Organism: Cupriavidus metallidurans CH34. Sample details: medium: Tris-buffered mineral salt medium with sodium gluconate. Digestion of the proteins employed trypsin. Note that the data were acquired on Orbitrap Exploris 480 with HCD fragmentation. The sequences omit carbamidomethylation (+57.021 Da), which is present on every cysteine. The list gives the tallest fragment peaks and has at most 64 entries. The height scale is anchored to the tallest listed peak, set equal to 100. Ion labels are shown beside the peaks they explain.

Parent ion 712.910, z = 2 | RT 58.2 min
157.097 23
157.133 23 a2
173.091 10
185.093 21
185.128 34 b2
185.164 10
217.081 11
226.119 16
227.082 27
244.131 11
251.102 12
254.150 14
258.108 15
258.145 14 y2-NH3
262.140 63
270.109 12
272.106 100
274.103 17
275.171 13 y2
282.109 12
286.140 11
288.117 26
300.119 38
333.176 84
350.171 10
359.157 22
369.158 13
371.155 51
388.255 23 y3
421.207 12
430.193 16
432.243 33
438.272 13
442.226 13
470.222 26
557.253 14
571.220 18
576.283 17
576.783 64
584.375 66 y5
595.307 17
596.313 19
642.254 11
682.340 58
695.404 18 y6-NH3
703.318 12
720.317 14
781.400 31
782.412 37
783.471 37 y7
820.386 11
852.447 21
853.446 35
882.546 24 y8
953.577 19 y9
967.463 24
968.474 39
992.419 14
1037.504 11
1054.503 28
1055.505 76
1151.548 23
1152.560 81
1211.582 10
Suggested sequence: IATDAAVAQPVLQK
Probability correct: 99%
Modifications: none | Intensity explained: 16% | Bond coverage: 7 of 13 | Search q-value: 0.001 | Observed mass: 1423.805 Da | Cleavage: one end was not made by the enzyme